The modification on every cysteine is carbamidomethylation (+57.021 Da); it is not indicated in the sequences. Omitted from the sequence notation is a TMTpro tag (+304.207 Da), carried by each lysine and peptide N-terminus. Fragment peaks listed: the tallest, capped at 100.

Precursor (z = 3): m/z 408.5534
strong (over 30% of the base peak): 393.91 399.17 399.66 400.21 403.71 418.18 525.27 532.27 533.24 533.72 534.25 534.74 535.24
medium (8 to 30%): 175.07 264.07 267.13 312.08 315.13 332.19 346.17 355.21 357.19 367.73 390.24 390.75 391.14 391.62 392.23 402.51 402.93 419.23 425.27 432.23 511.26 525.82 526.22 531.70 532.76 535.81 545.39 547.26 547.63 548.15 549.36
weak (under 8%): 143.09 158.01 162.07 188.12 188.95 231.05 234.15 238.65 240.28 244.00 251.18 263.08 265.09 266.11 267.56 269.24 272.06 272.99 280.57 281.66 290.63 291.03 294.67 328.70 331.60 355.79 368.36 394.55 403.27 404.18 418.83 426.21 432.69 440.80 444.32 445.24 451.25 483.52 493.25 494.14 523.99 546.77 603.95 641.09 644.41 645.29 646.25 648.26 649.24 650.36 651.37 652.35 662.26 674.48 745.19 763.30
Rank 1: RTEDGWR (confidence 99%)
Modifications: only the fixed ones; Molecular formula: C46[13C]7H83N15[15N]2O16; Theoretical neutral mass: 1222.6379 Da; Precursor mass error: +0.4 ppm; Measured neutral mass: 1222.638 Da; Order not shown by the fragments: none
Assigned peaks:
175.07,y1
267.13,y4++
331.60,y5++
346.17,b3++
400.21,y3-H2O
402.51,precursor-H2O+++
403.71,b4++
418.18,y3
432.23,b5++
525.27,b6++
533.24,y4
534.25,a2
662.26,y5
763.30,y6

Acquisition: The sample was taken from Streptomyces formicae. Sample conditions: material: whole-cell biomass; medium: SFM agar; time: 5 days growth. Proteolysis was carried out with trypsin. Mass spectrometer Orbitrap Eclipse, fragmentation CID. Fragment masses are of low resolution, good to about 0.5 m/z.